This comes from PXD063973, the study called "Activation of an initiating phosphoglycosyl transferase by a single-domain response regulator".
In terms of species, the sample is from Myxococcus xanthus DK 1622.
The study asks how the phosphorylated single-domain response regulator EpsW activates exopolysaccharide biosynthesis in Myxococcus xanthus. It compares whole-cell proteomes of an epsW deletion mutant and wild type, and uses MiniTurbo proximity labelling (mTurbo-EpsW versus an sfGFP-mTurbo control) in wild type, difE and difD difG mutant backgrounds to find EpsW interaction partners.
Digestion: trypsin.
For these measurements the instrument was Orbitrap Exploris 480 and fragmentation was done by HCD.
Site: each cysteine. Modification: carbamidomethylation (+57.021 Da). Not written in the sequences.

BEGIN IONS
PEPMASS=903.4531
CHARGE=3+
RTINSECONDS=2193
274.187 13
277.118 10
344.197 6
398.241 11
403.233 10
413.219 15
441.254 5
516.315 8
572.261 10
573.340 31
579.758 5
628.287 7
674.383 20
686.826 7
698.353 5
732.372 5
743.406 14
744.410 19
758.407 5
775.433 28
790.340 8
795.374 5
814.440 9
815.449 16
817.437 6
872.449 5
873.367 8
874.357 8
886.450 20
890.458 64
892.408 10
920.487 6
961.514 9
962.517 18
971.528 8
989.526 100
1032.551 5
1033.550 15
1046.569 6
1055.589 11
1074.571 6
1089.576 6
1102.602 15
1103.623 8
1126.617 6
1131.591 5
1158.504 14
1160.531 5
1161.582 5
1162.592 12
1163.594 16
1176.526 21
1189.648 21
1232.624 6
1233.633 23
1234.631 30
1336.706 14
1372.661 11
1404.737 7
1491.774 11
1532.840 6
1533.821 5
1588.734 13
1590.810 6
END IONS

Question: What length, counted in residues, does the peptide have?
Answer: Residues: 26.

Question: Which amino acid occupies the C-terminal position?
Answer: That is arginine (R).

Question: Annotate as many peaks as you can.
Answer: 274.187 (y2 +VR), 403.233 (y3 +E), 516.315 (y4 +L), 573.340 (y5 +G), 674.383 (y6 +T), 775.433 (y7 +T), 890.458 (y8 +D), 989.526 (y9 +V), 1102.602 (y10 +I), 1189.648 (y11 +S), 1336.706 (y12 +F), 1532.840 (y14 +PV), 817.437 (y15(2+) +T), 572.261 (b6), 790.340 (b8 +AM[+15.9949]), 1176.526 (b12), 1372.661 (b14 +PV), 758.407 (y7-17), 872.449 (y8-18), 971.528 (y9-18), 873.367 (b9-18), 874.357 (b9-17), 1158.504 (b12-18), 1588.734 (b16-18), 344.197 (internal PVF)

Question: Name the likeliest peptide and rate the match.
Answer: NVGDSVAM[+15.9949]TPSTPVFSIVDTTGLEVR
ID confidence: almost certain
Probably mixed in: TIVSGIAEAFAPEALTGR, 2+, precursor 901.99. Ions: 743.406 (y7), 814.440 (y8), 961.514 (y9), 1032.551 (y10), 1232.624 (y12)